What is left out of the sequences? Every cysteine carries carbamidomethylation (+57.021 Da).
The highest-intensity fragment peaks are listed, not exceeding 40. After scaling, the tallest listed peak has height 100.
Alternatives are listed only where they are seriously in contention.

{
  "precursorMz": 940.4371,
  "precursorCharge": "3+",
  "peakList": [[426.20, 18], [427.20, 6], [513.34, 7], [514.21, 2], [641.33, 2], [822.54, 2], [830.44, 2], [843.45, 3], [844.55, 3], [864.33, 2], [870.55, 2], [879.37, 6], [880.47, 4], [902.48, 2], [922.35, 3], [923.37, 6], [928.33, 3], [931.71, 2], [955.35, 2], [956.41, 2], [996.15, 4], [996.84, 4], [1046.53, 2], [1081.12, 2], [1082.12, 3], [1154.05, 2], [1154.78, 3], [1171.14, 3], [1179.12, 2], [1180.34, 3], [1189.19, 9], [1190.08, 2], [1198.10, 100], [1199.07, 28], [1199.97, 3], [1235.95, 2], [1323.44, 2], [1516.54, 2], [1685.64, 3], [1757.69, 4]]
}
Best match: YWITFDEPNDYAGLAYASTQSPPGR
Probability: 0.90
Theoretical neutral mass: 2818.2875 Da
Precursor error: +0.7 ppm
Matched intensity: 21%
Protein: Beta-glucosidase (KP509_17G079800, A0A8T2SZD9)
Matched peaks: 426.20: y(4) | 427.20: y(4)+i | 513.34: y(5) | 514.21: y(5)+i | 641.33: y(6) | 843.45: b(14)(2+) | 955.35: b(7) | 996.15: b(17)(2+) | 1081.12: b(19)-H2O(2+) | 1154.05: b(20)(2+) | 1179.12: y(22)(2+) | 1235.95: y(23)(2+) | 1685.64: b(14)

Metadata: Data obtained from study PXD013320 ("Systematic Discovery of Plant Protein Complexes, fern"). Taxon: Ceratopteris richardii. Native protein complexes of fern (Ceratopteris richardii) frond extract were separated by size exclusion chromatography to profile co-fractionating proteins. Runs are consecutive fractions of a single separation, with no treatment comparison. Proteins were subjected to digestion with trypsin. Spectra from Orbitrap Fusion. Low-resolution MS/MS; allow 0.5 m/z on fragment masses.